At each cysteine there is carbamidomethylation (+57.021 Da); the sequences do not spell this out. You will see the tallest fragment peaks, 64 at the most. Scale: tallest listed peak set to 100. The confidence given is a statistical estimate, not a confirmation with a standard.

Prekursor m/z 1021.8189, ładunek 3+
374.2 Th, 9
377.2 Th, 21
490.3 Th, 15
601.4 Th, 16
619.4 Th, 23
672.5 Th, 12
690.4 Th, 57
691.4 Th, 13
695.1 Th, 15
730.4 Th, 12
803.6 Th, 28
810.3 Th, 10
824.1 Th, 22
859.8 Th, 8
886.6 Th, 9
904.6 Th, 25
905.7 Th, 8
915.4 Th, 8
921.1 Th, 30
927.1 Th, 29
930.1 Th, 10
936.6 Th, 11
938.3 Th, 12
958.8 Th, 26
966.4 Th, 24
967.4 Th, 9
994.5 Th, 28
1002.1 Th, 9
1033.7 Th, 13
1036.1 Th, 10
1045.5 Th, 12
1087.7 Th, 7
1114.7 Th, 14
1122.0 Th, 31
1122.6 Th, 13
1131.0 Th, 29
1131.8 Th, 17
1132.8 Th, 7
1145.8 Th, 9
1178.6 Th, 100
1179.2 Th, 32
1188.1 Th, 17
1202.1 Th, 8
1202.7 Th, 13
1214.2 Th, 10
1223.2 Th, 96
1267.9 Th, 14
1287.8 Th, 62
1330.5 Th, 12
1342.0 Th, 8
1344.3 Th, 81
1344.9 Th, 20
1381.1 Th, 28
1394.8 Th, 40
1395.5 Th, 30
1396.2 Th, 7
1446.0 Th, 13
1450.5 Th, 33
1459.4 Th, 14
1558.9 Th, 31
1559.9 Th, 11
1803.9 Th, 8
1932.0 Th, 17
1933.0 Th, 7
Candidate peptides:
- [+43.0058]-ELPELDDEFAKDIDEEVETLAELTEK: 55%
- ELPELDDEFAK[+43.0058]DIDEEVETLAELTEK: 10%
- another sequence or form: 35%
These differ only in where the modification sits.
Fragment assignments (best match): 377.2 y3, 490.3 y4, 601.4 y5-H2O, 619.4 y5, 672.5 y6-H2O, 690.4 y6, 691.4 y6 M+1, 803.6 y7, 810.3 y14(2+), 886.6 y8-H2O, 904.6 y8, 905.7 y8 M+1, 927.1 y24(3+), 966.4 b16(2+) or b8-H2O, 1033.7 y9, 1114.7 y10-H2O, 1122.0 b19-H2O(2+), 1131.0 b19(2+), 1178.6 b20-H2O(2+), 1202.7 b10, 1214.2 b21-H2O(2+), 1223.2 b21(2+), 1267.9 y22-H2O(2+), 1287.8 b22(2+), 1344.3 b23(2+), 1394.8 b24(2+), 1450.5 b25-H2O(2+), 1459.4 b25(2+), 1558.9 b13, 1559.9 b13 M+1, 1932.0 b16

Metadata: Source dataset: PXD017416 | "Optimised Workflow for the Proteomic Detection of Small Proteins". Biological source: Bacillus subtilis subsp. subtilis str. 168. Sample details: strain: 168 trp+; material: cells; extract: Lys-C digest; method: LTQ Orbitrap Elite, CID. Fragmentation was carried out by CID. Expect fragment mass errors of up to 0.5 m/z.